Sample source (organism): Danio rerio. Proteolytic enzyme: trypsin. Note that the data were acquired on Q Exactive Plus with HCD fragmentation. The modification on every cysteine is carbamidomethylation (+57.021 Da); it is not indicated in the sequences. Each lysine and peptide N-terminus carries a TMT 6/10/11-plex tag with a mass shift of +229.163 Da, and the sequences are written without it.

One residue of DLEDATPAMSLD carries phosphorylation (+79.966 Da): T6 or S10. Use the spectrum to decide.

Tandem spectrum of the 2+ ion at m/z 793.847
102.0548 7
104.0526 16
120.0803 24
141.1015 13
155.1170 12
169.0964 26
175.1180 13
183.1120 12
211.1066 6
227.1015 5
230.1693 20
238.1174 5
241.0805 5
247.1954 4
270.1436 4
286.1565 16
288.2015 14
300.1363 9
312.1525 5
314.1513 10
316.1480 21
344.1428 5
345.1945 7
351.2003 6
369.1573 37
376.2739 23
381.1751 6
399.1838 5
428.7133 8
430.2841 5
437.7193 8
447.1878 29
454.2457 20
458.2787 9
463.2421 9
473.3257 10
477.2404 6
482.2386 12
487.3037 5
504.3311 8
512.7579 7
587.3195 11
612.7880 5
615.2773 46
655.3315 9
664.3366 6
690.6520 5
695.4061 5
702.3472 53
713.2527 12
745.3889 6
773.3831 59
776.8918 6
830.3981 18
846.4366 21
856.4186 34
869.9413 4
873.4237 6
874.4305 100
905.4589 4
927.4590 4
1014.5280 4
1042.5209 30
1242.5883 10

The site is S10, that is, DLEDATPAMS[+79.9663]LD. The signal assigned to y6 at 713.2527, b6 at 874.4305 and b8 at 1042.5209 is compatible with S10 and not with T6.

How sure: almost certain
Ion assignments: [(713.2527, "y6"), (345.1945, "b1"), (458.2787, "b2"), (587.3195, "b3"), (702.3472, "b4"), (773.3831, "b5"), (874.4305, "b6"), (1042.5209, "b8"), (316.1480, "y3-98"), (447.1878, "y4-98"), (615.2773, "y6-98"), (856.4186, "b6-18"), (1242.5883, "b10-98"), (430.2841, "a2"), (745.3889, "a5"), (846.4366, "a6"), (1014.5280, "a8"), (141.1015, "int. PA-28"), (169.0964, "int. PA"), (270.1436, "int. ATP"), (300.1363, "int. PAM"), (102.0548, "immonium E"), (104.0526, "immonium M"), (230.1693, "tag ion")]